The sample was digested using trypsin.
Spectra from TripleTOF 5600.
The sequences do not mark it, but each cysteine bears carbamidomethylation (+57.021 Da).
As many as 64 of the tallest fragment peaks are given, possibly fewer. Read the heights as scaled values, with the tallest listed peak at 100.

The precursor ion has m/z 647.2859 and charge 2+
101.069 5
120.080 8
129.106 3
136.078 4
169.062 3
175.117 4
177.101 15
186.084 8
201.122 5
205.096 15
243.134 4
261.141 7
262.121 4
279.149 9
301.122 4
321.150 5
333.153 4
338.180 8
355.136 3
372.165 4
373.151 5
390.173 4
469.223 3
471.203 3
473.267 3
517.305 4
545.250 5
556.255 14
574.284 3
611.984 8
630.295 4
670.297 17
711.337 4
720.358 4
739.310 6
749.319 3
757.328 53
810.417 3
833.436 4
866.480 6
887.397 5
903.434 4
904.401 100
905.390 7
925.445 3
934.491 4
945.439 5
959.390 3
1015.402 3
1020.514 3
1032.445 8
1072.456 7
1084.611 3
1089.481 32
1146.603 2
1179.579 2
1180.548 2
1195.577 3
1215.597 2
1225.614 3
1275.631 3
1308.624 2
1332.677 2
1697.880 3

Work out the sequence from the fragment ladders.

For the precursor at m/z 647.2859 in charge state 2+, the neutral mass is 1292.557 Da.

y series from the C-terminal end, starting value H2O + H+ (19.018):
y1 175.117: +156.099 = R
y2 338.180: +163.063 = Y
y3 469.223: +131.043 = M
y4 556.255: +87.032 = S
y5 670.297: +114.042 = N
y6 757.328: +87.031 = S
y7 904.401: +147.073 = F
y8 1032.445: +128.044 = Q
y9 1089.481: +57.036 = G
Gap between the last y ion and the whole peptide (MH+): 204.08 = a gap consistent with F + G

b ions in order from the N-terminus, measured from a proton (1.007):
b2 205.096: +204.089 = a gap consistent with F + G
b3 262.121: +57.025 = G
b4 390.173: +128.052 = Q

Reading, N- to C-terminus: {204.089}GQFSNSMYR (unresolved stretches are given as masses).

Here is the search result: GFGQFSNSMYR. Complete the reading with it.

GF accounts for the 204.089 gap (calc. 204.090).
Its calculated mass is 1292.561 Da, and the precursor gives 1292.557.

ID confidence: secure
Fragment ions: 904.401 = y_7+ | 757.328 = y_6+ | 1089.481 = y_9+ | 670.297 = y_5+ | 177.101 = a_2+ | 205.096 = b_2+ | 556.255 = y_4+ | 338.180 = y_2+ | 1032.445 = y_8+ | 120.080 = imm. F | 1072.456 = y_9-NH3+ | 739.310 = y_6-H2O+ | 321.150 = y_2-NH3+ | 373.151 = b_4-NH3+ | 545.250 = y_9++ | 262.121 = b_3+ | 136.078 = imm. Y | 333.153 = internal FGQ | 372.165 = b_4-H2O+ | 390.173 = b_4+ | 175.117 = y_1+ | 469.223 = y_3+